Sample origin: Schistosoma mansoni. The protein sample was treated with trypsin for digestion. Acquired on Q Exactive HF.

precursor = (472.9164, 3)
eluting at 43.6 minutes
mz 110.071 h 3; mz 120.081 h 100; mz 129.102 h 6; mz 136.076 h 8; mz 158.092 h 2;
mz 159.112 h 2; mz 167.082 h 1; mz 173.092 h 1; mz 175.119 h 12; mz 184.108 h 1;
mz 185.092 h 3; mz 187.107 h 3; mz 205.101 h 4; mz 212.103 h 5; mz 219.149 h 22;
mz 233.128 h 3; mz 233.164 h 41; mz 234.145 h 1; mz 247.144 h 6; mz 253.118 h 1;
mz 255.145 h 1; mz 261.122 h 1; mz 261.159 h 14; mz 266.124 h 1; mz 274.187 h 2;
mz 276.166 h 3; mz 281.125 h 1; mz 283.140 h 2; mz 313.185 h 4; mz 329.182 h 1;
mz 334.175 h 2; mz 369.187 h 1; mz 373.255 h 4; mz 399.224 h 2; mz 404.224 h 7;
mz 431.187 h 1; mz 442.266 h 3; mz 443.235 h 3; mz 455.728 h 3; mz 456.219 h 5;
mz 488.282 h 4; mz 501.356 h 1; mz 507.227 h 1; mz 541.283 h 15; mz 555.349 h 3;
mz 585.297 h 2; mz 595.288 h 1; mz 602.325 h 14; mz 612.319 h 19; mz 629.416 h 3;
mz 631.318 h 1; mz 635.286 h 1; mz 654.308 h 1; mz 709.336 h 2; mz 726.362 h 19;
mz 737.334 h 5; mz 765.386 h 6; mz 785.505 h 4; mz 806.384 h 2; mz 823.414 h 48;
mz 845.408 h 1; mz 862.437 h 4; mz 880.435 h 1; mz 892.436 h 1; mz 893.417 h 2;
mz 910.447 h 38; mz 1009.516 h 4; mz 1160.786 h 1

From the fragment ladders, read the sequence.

The uncharged mass of the precursor at m/z 472.9164 (3+) is 1415.727 Da.

y-ion series, C-terminus onward, starting at 19.018 (water plus a proton):
y1 175.119: +156.101 = R
y2 276.166: +101.047 = T
y3 404.224: +128.058 = Q
y4 541.283: +137.059 = H
y5 612.319: +71.036 = A
y6 726.362: +114.043 = N
y7 823.414: +97.052 = P
y8 910.447: +87.033 = S
y9 1009.516: +99.069 = V
From the last y ion to the whole peptide (MH+): 407.22 = unidentified residues

From these steps alone: {407.22}VSPNAHQTR.

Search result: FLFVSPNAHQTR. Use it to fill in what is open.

FLF accounts for the 407.22 gap (calc. 407.221).
Whole peptide: calculated 1415.731 Da, measured 1415.727.

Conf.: confident
Ions assigned:
110.071: imm. H
120.081: imm. F
158.092: y(1)-NH3
159.112: internal-VS-CO
167.082: internal-SP-H2O
175.119: y(1)
184.108: internal-PN-CO
185.092: internal-SP
187.107: internal-VS
212.103: internal-PN
219.149: internal-FV-CO
233.164: a(2)
247.144: internal-FV
261.159: b(2)
266.124: internal-HQ
276.166: y(2)
283.140: internal-PNA
334.175: internal-FVS
404.224: y(3)
455.728: y(8)++
541.283: y(4)
595.288: y(5)-NH3
612.319: y(5)
709.336: y(6)-NH3
726.362: y(6)
806.384: y(7)-NH3
823.414: y(7)
892.436: y(8)-H2O
893.417: y(8)-NH3
910.447: y(8)
1009.516: y(9)
Likely also present: AKELLPYNDVVR (3+, m/z 472.93): y(2) 274.187, b(3) 329.182, y(3) 373.255, b(4) 442.266, y(4) 488.282, b(5) 555.349, y(5) 602.325, y(6) 765.386, y(7) 862.437